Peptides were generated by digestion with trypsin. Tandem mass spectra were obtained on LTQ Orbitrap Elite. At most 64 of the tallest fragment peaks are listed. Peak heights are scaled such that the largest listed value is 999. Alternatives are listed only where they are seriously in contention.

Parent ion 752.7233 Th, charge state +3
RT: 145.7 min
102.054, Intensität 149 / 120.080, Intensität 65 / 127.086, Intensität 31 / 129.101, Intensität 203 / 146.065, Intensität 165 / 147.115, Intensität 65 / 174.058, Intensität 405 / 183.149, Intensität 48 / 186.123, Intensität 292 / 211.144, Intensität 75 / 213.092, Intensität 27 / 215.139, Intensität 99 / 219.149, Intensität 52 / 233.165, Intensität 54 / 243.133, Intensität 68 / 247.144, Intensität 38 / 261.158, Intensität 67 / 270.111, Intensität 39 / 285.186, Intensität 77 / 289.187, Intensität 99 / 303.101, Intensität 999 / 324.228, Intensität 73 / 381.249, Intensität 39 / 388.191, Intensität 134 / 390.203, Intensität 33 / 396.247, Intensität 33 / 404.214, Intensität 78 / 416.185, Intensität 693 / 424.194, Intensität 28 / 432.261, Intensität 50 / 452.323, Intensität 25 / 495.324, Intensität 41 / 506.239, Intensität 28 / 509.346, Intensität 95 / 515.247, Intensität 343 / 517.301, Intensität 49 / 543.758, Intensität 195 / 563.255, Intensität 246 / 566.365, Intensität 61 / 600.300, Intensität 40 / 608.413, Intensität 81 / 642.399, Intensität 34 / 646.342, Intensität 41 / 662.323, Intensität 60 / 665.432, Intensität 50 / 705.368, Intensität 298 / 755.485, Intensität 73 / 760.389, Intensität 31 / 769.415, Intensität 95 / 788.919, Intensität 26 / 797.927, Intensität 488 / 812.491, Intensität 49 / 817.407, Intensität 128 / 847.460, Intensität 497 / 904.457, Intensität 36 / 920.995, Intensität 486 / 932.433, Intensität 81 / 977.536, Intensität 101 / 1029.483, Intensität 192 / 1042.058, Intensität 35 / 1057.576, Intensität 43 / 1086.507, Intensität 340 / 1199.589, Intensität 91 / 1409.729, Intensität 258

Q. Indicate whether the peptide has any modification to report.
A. Yes. Modification list: acetylation on the N-terminus.

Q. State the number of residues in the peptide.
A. Residue count: 21.

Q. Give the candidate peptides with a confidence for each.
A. [Acetyl]-MELFVGKPLLGPDGNEIDAAK [99%]

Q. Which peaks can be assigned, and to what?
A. Imm-E (102.054), Imm-F (120.080), y1-H2O (129.101), a1 (146.065), y1 (147.115), b1 (174.058), int(PL-CO) (183.149), int(GK) (186.123), int(PL) (211.144), int(EL-CO) (215.139), int(FV-CO) (219.149), int(LF-CO) (233.165), int(EL) (243.133), int(FV) (247.144), int(LF) (261.158), int(GPD) (270.111), y3 (289.187), b2 (303.101), int(PLL) (324.228), int(PLLG) (381.249), a3 (388.191), int(ELF) (390.203), y4 (404.214), b3 (416.185), int(FVGK) (432.261), int(KPLL) (452.323), y10-H2O^2+ (506.239), y10^2+ (515.247), y5 (517.301), y11^2+ (543.758), b4 (563.255), y12^2+ (600.300), y6 (646.342), b5 (662.323), y14^2+ (705.368), y7 (760.389), y15^2+ (769.415), y16-H2O^2+ (788.919), y16^2+ (797.927), y8 (817.407), y17^2+ (847.460), y18^2+ (920.995), y9 (932.433), y19^2+ (977.536), y10 (1029.483), y20^2+ (1042.058), b9 (1057.576), y11 (1086.507), y12 (1199.589), y14 (1409.729)